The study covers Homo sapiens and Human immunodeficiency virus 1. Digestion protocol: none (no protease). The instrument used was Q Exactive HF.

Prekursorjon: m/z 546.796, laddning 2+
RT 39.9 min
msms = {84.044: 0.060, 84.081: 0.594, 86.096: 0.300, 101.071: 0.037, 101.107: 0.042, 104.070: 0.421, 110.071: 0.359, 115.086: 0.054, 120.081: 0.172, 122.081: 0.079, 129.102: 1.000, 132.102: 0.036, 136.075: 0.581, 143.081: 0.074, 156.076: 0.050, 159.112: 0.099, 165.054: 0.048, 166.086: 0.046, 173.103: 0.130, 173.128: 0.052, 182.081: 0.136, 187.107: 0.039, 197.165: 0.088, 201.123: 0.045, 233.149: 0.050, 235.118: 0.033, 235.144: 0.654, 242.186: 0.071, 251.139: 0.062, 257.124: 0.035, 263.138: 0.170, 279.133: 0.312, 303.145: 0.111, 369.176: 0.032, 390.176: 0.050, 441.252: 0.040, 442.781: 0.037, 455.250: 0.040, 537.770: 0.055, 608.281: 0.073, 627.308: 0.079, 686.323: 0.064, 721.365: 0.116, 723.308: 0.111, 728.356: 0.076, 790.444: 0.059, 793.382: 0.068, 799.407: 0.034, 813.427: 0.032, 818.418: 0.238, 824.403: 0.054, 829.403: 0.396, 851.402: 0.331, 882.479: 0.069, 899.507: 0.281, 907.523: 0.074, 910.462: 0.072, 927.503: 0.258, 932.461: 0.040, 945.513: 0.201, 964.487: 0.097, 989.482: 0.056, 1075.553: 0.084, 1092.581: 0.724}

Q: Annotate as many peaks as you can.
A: {"166.086": "y1 +F", "303.145": "y2 +H", "390.176": "y3 +S", "608.281": "y5 +FA", "723.308": "y6 +D", "851.402": "y7 +K", "964.487": "y8 +I", "242.186": "b2 +KI", "790.444": "b7", "927.503": "b8 +H", "455.250": "b8-18^2", "101.107": "a1", "899.507": "a8", "1092.581": "p", "84.081": "immonium K-17", "86.096": "immonium L/I", "110.071": "immonium H", "120.081": "immonium F"}

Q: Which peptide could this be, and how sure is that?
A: KIKDFASHF [99%]

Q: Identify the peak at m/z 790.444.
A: Identity of m/z 790.444: b7 - the first 7 residues (KIKDFAS), charge 1+.

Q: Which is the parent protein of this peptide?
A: Zinc finger protein 280C (ZNF280C, Q8ND82, Homo sapiens), residues 627 to 635.